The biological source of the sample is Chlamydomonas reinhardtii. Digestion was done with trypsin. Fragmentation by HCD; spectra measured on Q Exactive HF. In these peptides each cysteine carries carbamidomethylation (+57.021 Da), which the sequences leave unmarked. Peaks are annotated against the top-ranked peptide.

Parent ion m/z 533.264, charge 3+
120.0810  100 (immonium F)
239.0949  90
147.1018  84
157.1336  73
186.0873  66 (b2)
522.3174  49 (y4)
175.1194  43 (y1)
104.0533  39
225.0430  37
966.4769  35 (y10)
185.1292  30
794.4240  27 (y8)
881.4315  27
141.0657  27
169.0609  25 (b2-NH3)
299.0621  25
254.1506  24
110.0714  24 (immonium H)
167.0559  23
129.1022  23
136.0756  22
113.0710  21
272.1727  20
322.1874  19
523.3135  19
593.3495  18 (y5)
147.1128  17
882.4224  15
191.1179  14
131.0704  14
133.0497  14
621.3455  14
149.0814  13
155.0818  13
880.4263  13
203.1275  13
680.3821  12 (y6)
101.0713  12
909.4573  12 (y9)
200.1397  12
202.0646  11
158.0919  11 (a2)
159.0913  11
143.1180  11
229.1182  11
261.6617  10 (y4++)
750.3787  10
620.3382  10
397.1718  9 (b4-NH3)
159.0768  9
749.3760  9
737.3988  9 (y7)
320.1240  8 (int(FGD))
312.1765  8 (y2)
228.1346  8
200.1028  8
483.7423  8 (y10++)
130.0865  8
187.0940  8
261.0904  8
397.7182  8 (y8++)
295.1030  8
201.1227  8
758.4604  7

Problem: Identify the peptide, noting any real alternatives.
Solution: ANLDAFGDGGSAPLHR (0.99)

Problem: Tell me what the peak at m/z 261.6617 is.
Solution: You are looking at y4++ at m/z 261.6617, which corresponds to the last 4 residues (PLHR), charge 2+.

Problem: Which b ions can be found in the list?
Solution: b2.

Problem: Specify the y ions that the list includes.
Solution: y1, y2, y4, y5, y6, y7, y8, y9 and y10.

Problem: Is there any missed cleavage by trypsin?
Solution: No missed sites.